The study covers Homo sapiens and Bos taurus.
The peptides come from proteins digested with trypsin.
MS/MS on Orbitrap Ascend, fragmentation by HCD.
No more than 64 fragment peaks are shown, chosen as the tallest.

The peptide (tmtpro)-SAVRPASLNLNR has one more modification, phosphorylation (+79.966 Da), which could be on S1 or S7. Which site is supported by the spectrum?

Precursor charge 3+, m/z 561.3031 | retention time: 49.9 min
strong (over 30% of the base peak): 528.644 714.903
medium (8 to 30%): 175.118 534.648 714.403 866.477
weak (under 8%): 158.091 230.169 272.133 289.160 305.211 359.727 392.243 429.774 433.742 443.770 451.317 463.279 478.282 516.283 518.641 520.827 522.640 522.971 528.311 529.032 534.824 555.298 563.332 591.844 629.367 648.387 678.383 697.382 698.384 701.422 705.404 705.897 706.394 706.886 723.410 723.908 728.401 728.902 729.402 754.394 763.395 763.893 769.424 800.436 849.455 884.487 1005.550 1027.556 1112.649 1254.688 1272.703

The site that agrees with b4^2 at 359.727, b6^2 at 443.770 and b2 at 463.279 is S7 and not S1. S7 carries the modification: (tmtpro)-SAVRPAS(ph)LNLNR.

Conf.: 0.99
Annotated peaks: y1-17 158.091 | y1 175.118 | y2-17 272.133 | y2 289.160 | whole tag 305.211 | b4^2 359.727 | b1 392.243 | y8-98^2 433.742 | b6^2 443.770 | b2 463.279 | b7-98^2 478.282 | y4 516.283 | prec-98^3 528.644 | b8-98^2 534.824 | prec-18^3 555.298 | b9-98^2 591.844 | y5 629.367 | b10-98^2 648.387 | y6-98 698.384 | b4-17 701.422 | b11-98^2 705.404 | b11^2 754.394 | y7-98 769.424 | y8-98 866.477